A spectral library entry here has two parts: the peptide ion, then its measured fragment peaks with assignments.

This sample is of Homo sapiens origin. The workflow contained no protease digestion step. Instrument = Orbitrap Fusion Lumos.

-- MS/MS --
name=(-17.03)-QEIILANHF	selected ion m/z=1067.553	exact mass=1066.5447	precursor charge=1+
M/Z, Int., Annotation
110.071, 0.34, imm. H
120.080, 0.07, imm. F
129.102, 0.06, 
136.076, 0.25, 
155.470, 0.03, 
197.020, 0.05, 
199.144, 0.07, 
199.180, 0.05, 
205.096, 0.09, 
207.088, 0.06, 
208.122, 0.04, 
211.050, 0.04, 
212.385, 0.03, 
213.159, 0.07, 
214.628, 0.05, 
218.056, 0.06, 
224.113, 0.07, 
226.118, 0.13, 
227.175, 0.10, 
235.082, 0.12, 
242.076, 0.07, 
246.840, 0.03, 
252.108, 0.20, 
256.065, 0.06, 
260.087, 0.07, 
263.139, 0.06, 
265.118, 0.11, 
265.944, 0.03, 
284.888, 0.05, 
285.134, 0.08, y2-H2O
293.113, 0.16, 
299.170, 0.05, LAN internal
302.097, 0.08, 
303.144, 0.69, y2
305.134, 0.06, 
306.119, 0.08, 
313.128, 0.05, 
315.132, 0.06, 
318.179, 0.05, 
323.142, 0.05, ANH internal
326.170, 0.12, a3
326.492, 0.05, 
332.094, 0.05, 
332.159, 0.07, 
339.369, 0.05, 
341.145, 0.20, 
343.199, 0.06, 
353.108, 0.10, 
353.940, 0.05, 
354.165, 0.44, b3
359.155, 0.11, 
365.124, 0.07, 
371.119, 0.15, 
379.805, 0.05, 
382.151, 0.08, 
383.133, 0.24, 
396.116, 0.06, 
400.159, 0.28, 
406.822, 0.06, 
408.140, 0.15, 
408.234, 0.11, 
417.186, 0.30, y3
439.254, 0.51, a4
452.177, 0.15, 
453.186, 0.04, 
461.273, 0.06, 
465.084, 0.06, 
465.161, 0.07, 
467.248, 1.00, b4
469.496, 0.06, 
470.188, 0.14, 
471.198, 0.21, y4-NH3
488.225, 0.16, y4
489.160, 0.08, 
506.191, 0.09, 
507.172, 0.07, 
509.715, 0.06, 
519.207, 0.09, 
534.182, 0.06, 
552.192, 0.07, 
569.259, 0.08, 
580.333, 0.36, b5
584.283, 0.16, y5-NH3
588.229, 0.15, 
601.307, 0.14, y5
605.256, 0.14, 
622.634, 0.06, 
623.269, 0.08, 
633.250, 0.16, 
647.262, 0.07, 
651.370, 0.17, b6
704.324, 0.07, 
714.386, 0.07, y6
725.052, 0.07, 
787.060, 0.07, 
858.486, 0.11, 
888.777, 0.08, 
901.423, 0.07, 
920.478, 0.08, 
1050.528, 0.08, p-NH3
Assignment confidence: 99%